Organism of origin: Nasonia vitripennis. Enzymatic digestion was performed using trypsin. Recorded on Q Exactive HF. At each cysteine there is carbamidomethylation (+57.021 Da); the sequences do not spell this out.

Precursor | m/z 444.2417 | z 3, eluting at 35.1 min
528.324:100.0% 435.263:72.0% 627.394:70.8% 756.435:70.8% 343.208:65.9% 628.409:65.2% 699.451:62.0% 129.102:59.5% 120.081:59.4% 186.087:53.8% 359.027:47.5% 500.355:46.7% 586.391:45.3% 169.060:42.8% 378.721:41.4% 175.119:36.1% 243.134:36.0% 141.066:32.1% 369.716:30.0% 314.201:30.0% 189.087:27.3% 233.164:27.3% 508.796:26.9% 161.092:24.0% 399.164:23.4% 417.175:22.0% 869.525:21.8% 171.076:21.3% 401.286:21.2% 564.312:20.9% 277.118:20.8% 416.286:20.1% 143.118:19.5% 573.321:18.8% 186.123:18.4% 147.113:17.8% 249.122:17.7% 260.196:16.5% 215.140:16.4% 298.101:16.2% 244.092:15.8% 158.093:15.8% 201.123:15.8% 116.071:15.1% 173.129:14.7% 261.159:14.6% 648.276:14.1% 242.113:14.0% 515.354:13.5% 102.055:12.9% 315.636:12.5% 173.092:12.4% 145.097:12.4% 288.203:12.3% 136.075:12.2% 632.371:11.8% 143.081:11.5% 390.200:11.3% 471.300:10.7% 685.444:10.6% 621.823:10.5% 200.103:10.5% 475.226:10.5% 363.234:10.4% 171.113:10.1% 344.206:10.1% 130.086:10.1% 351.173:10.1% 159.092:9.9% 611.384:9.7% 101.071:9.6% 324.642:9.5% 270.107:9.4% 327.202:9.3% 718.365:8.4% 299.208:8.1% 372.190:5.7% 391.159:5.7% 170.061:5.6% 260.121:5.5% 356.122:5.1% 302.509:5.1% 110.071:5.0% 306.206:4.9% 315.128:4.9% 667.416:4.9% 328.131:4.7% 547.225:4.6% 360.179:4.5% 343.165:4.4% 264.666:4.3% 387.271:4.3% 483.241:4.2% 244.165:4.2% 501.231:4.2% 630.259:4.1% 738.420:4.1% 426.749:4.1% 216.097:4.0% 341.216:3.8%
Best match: ANEFIEVGKPAR (99%)
Modified residues: none
Theoretical neutral mass: 1329.7041 Da
Precursor error: -0.6 ppm
Matched intensity: 51%
Species: Nasonia vitripennis
Precursor neutral mass: 1329.703 Da
Stretches of unproven order: A1-N2, P10-A11
Peak assignments:
E immonium	102.055
F immonium	120.081
a2	158.093
b2-NH3	169.060
y1	175.119
b2	186.087
int(GK)	186.123
int(IE-CO)	215.140
int(NE-CO)	216.097
int(FI-CO)	233.164
int(IE)	243.134
int(NE)	244.092
int(EF-CO)	249.122
int(FI)	261.159
y5^2+	264.666
int(EF)	277.118
b3-NH3	298.101
y6^2+	314.201
b3	315.128
y3	343.208
y7-H2O^2+	369.716
int(EFI-H2O)	372.190
y7^2+	378.721
int(EFI)	390.200
int(NEF)	391.159
y8-NH3^2+	426.749
y8^2+	435.263
y4	471.300
y9^2+	508.796
y5	528.324
y10-H2O^2+	564.312
y10^2+	573.321
y11-NH3^2+	621.823
y6	627.394
y7-H2O	738.420
y7	756.435
y8	869.525
Apparently also in the isolation window: DM[+15.9949]RQTVAVGVIK, charge 3, m/z 444.91; its peaks: y1 147.113, y2 260.196, y4 416.286, y5 515.354, b4 547.225, y6 586.391, b5 648.276